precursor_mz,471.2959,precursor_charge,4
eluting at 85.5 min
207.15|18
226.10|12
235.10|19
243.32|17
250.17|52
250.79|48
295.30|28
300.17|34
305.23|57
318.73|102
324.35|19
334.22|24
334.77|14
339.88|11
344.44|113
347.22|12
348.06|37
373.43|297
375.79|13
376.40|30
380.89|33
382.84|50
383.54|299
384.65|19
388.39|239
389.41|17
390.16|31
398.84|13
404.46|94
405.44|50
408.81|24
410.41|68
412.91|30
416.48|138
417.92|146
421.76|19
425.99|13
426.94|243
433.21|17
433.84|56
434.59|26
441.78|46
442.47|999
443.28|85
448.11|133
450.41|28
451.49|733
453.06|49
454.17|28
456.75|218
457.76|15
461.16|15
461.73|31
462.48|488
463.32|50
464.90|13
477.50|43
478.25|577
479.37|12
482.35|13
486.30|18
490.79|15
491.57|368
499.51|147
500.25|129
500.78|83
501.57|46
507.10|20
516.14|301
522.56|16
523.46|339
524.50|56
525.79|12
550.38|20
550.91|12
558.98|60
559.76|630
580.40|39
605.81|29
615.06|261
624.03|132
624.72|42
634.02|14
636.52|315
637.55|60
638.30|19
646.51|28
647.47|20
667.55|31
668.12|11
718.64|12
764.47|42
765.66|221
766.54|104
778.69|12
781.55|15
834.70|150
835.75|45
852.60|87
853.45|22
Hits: {"(+304.21)-AFLESFK(+304.21)K(+304.21)": "99%"}
Modified residues: a TMTpro tag on the N-terminus, a TMTpro tag on K7 and a TMTpro tag on K8
Formula: C71[13C]21H147N13[15N]6O21
Calculated monoisotopic mass: 1881.1546 Da
Intensity explained: 58%
Bonds covered: 7 of 7
Measured neutral mass: 1881.154 Da
Order not shown by the fragments: none
Labelled peaks: 373.43 [y4+++], 376.40 [b1], 383.54 [b4++], 416.48 [y5+++], 417.92 [b5-H2O++], 426.94 [b5++], 442.47 [y2++], 451.49 [y1], 491.57 [b6-H2O++], 500.25 [b6++], 516.14 [y3++], 523.46 [b2], 524.50 [b2 M+1], 559.76 [y4++], 615.06 [y5-H2O++], 624.03 [y5++], 636.52 [b3], 637.55 [b3 M+1], 765.66 [b4], 766.54 [b4 M+1], 852.60 [b5], 853.45 [b5 M+1]

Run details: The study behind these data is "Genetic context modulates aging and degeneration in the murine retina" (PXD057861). Sample organism: Mus musculus. Experimental condition: material: retina; mixed conditions: nine mouse strains at 4, 12 and 18 months, both sexes, plus pooled carrier channel. Protein cleavage by trypsin. Setup: Orbitrap Eclipse, CID. Fragment masses are of low resolution, good to about 0.5 m/z.